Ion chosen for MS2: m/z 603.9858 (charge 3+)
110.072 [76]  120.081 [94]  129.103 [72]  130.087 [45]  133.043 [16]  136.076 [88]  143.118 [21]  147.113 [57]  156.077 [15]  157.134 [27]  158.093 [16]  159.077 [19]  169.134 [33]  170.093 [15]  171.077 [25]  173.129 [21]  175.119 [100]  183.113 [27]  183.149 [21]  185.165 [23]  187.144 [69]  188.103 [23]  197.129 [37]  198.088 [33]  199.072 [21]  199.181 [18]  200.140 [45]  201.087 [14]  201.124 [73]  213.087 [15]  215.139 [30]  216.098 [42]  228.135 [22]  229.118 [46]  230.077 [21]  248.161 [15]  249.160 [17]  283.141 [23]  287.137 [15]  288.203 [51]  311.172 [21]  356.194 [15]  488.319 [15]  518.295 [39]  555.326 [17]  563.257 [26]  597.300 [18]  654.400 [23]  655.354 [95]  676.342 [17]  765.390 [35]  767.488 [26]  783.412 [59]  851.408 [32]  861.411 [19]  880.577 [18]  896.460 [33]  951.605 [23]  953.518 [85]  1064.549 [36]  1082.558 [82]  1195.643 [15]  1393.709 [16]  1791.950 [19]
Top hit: QSALNTLEGIQHTELR
Confidence: 0.99
Modifications: none
Elemental formula: C76H128N24O27
Cleavages seen: 11 of 15
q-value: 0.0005
Neutral mass: 1808.936 Da
Termini: one end was not made by the enzyme
Order taken from the database: Q1-S2, L4-T6, G9-I10
Assigned peaks:
175.119 y1
655.354 y5
953.518 y8
1082.558 y9
110.072 immonium H
187.144 internal-TL-CO
783.412 y6
288.203 y2
200.140 internal-LN-CO
216.098 b2
518.295 y4
197.129 internal-TL-H2O
1064.549 y9-H2O
198.088 b2-H2O
215.139 internal-TL
188.103 a2
228.135 internal-LN
199.072 b2-NH3
159.077 internal-SA
597.300 b6-H2O
158.093 y1-NH3
1393.709 b13
1195.643 y10
287.137 b3

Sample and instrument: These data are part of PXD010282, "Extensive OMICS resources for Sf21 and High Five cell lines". Species listed for the study: Spodoptera frugiperda and Trichoplusia ni. Sample conditions: strain: Sf21; material: cells; extract: tryptic peptides, high pH reversed-phase prefractionated; method: MaxQuant Andromeda peak list, HCD FTMS. The protein sample was treated with trypsin for digestion. Fragments with a clear isotope pattern were recalculated as singly charged ions.